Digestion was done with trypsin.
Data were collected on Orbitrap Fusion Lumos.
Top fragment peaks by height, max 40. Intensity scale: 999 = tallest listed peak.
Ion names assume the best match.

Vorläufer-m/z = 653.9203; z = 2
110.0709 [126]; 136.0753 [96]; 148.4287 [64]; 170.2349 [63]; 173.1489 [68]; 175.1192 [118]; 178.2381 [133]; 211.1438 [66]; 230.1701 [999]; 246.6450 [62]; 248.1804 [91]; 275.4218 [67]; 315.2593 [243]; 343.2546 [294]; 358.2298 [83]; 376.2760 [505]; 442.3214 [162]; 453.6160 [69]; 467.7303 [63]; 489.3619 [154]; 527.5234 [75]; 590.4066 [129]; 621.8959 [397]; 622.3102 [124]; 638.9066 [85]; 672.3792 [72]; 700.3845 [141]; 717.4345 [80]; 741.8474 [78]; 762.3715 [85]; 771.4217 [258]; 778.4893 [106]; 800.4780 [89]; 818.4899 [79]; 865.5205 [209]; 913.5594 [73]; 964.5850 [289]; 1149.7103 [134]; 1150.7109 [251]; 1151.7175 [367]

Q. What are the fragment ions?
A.
- y1, 376.2760
- y2, 489.3619
- y3, 590.4066
- y5, 778.4893
- y6, 865.5205
- y7, 964.5850
- b1, 343.2546
- b2, 442.3214
- b5, 717.4345
- b6, 818.4899
- b6-H2O, 800.4780
- b7-H2O, 913.5594
- a1, 315.2593
- intact tag, 230.1701

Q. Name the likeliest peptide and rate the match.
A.
  [+229.1629]-LVSTSTIK[+229.1629] 0.99